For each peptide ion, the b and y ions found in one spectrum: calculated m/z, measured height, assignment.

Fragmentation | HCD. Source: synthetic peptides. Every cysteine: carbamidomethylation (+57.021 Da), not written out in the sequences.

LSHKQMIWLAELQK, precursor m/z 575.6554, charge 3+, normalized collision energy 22
	147.113 : 25 = y1
	351.213 : 75 = y6++
	363.192 : 100 = b6++
	388.255 : 25 = y3
	419.734 : 999 = b7++
	444.253 : 200 = y7++
	512.773 : 575 = b8++
	517.298 : 100 = y4
	569.315 : 799 = b9++
	588.335 : 774 = y5
	604.834 : 125 = b10++
	669.355 : 100 = b11++
	694.392 : 75 = y11++
	701.419 : 575 = y6
	725.376 : 100 = b6
	725.897 : 25 = b12++
	762.921 : 100 = y12++
	789.927 : 100 = b13++
	806.437 : 75 = y13++
	838.460 : 225 = b7
	887.499 : 674 = y7
	1024.540 : 50 = b8

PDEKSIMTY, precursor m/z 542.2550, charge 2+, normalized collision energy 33
	182.081 : 999 = y1
	213.087 : 220 = b2
	279.132 : 20 = b5++
	283.129 : 789 = y2
	335.674 : 30 = b6++
	342.130 : 240 = b3
	401.194 : 20 = b7++
	414.169 : 20 = y3
	451.718 : 60 = b8++
	470.225 : 240 = b4
	557.257 : 160 = b5
	670.341 : 160 = b6
	742.380 : 40 = y6
	801.381 : 280 = b7
	871.423 : 70 = y7
	902.429 : 110 = b8
	986.450 : 100 = y8

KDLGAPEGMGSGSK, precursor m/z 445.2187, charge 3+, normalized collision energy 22
	147.113 : 10 = y1
	244.129 : 30 = b2
	283.634 : 60 = y6++
	291.166 : 30 = y3
	291.666 : 110 = b6++
	312.145 : 50 = y7++
	356.187 : 70 = b7++
	357.213 : 20 = b3
	378.198 : 50 = y4
	384.698 : 60 = b8++
	414.235 : 50 = b4
	425.192 : 749 = y9++
	435.220 : 569 = y5
	450.218 : 10 = b9++
	485.272 : 999 = b5
	566.260 : 130 = y6
	582.325 : 40 = b6
	623.282 : 559 = y7
	711.367 : 90 = b7
	752.324 : 120 = y8
	768.389 : 190 = b8
	849.377 : 20 = y9

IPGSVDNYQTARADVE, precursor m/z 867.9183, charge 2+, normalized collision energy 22
	148.060 : 20 = y1
	211.144 : 70 = b2
	247.129 : 30 = y2
	268.166 : 30 = b3
	355.198 : 50 = b4
	433.193 : 10 = y4
	454.266 : 70 = b5
	569.293 : 100 = b6
	589.294 : 70 = y5
	651.826 : 30 = b12++
	660.331 : 40 = y6
	683.336 : 30 = b7
	687.344 : 30 = b13++
	744.857 : 240 = b14++
	761.379 : 90 = y7
	762.850 : 30 = y14++
	794.392 : 270 = b15++
	811.376 : 999 = y15++
	846.399 : 50 = b8
	889.437 : 90 = y8
	974.458 : 30 = b9
	1052.501 : 40 = y9
	1146.543 : 10 = b11
	1166.544 : 80 = y10
	1281.571 : 100 = y11
	1380.639 : 20 = y12
	1467.671 : 20 = y13
	1524.693 : 60 = y14

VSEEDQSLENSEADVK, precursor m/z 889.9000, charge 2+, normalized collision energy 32
	147.113 : 320 = y1
	187.108 : 310 = b2
	246.181 : 679 = y2
	316.150 : 150 = b3
	361.208 : 360 = y3
	432.245 : 480 = y4
	445.193 : 180 = b4
	446.206 : 10 = y8++
	560.220 : 200 = b5
	561.288 : 230 = y5
	610.294 : 10 = y11++
	648.320 : 400 = y6
	688.278 : 90 = b6
	732.328 : 10 = y13++
	762.363 : 719 = y7
	775.310 : 60 = b7
	840.366 : 20 = y15++
	888.395 : 20 = b8
	891.405 : 899 = y8
	1004.490 : 589 = y9
	1017.437 : 20 = b9
	1091.521 : 999 = y10
	1219.580 : 210 = y11
	1334.607 : 410 = y12
	1463.650 : 150 = y13
	1592.692 : 60 = y14
	1679.724 : 30 = y15

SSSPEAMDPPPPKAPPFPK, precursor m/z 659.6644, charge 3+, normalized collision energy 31
	147.113 : 20 = y1
	175.071 : 30 = b2
	244.166 : 150 = y2
	441.266 : 20 = y8++
	489.792 : 210 = y9++
	538.319 : 180 = y10++
	585.340 : 90 = y5
	586.845 : 999 = y11++
	644.358 : 20 = y12++
	656.377 : 30 = y6
	709.879 : 30 = y13++
	745.397 : 80 = y14++
	809.919 : 30 = y15++
	858.445 : 50 = y16++
	881.524 : 80 = y8
	978.577 : 140 = y9
	1075.630 : 60 = y10
	1172.683 : 120 = y11

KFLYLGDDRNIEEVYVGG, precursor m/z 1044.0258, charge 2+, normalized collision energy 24
	276.171 : 20 = b2
	389.255 : 20 = b3
	395.193 : 50 = y4
	552.318 : 20 = b4
	665.402 : 50 = b5
	732.878 : 20 = b12++
	797.399 : 140 = b13++
	837.451 : 40 = b7
	846.933 : 549 = b14++
	928.465 : 759 = b15++
	952.477 : 30 = b8
	977.999 : 999 = b16++
	1006.510 : 200 = b17++
	1250.601 : 20 = y11
	1335.706 : 10 = b11
	1422.650 : 20 = y13
	1464.748 : 10 = b12

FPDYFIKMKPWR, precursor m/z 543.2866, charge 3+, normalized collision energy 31
	175.119 : 81 = y1
	229.629 : 40 = y3++
	245.128 : 81 = b2
	293.677 : 13 = y4++
	359.197 : 13 = y5++
	360.155 : 40 = b3
	361.198 : 27 = y2
	423.244 : 81 = y6++
	458.251 : 445 = y3
	479.786 : 81 = y7++
	523.219 : 162 = b4
	553.321 : 189 = y8++
	585.804 : 13 = b9++
	586.346 : 175 = y4
	634.852 : 459 = y9++
	670.287 : 13 = b5
	692.366 : 796 = y10++
	717.386 : 310 = y5
	740.892 : 999 = y11++
	783.371 : 13 = b6
	845.481 : 229 = y6
	958.565 : 81 = y7
	1105.634 : 40 = y8

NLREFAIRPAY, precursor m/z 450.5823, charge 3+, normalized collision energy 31
	182.081 : 470 = y1
	228.134 : 40 = b2
	253.118 : 40 = y2
	257.143 : 20 = b4++
	310.182 : 30 = y5++
	330.677 : 10 = b5++
	350.171 : 250 = y3
	384.235 : 60 = b3
	483.756 : 50 = y8++
	500.788 : 140 = b8++
	506.272 : 490 = y4
	513.278 : 220 = b4
	549.314 : 70 = b9++
	561.806 : 549 = y9++
	584.833 : 320 = b10++
	618.348 : 370 = y10++
	619.356 : 999 = y5
	660.346 : 210 = b5
	690.393 : 420 = y6
	731.383 : 130 = b6
	837.462 : 40 = y7
	844.468 : 20 = b7
	966.504 : 30 = y8